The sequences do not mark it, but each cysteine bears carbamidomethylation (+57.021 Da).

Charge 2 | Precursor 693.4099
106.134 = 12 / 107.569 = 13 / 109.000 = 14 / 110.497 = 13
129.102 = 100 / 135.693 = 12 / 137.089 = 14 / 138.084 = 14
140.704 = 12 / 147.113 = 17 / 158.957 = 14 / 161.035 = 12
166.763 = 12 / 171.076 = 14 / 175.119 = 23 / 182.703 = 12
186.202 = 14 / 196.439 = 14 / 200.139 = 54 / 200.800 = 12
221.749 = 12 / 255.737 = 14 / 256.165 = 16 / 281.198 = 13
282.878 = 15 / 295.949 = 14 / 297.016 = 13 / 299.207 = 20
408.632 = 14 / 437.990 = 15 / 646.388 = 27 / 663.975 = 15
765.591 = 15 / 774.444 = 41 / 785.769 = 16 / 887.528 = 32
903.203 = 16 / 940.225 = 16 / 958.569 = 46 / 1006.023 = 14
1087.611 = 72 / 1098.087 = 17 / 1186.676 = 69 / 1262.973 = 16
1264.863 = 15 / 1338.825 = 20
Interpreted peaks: {"y1": 175.119, "b2": 200.139, "b3-H2O": 281.198, "b3": 299.207, "y6": 646.388, "y7": 774.444, "y8": 887.528, "y9": 958.569, "y10": 1087.611, "y11": 1186.676}
Candidates, best first:
#1 AKVEALQTSIGIR (99%)
PTMs: none; Formula: C60H108N18O19; Share of listed intensity explained: 40%; Bonds covered: 7 of 12; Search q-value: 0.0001; Precursor neutral mass: 1384.805 Da; Stretches of unproven order: A1-K2, T8-I12

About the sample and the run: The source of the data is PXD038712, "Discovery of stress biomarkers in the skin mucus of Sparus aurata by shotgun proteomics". Sampled organism(s): Sparus aurata. Sample conditions: material: skin mucus; treatment: hypoxia. Digest: trypsin. Mass spectrometer: Q Exactive.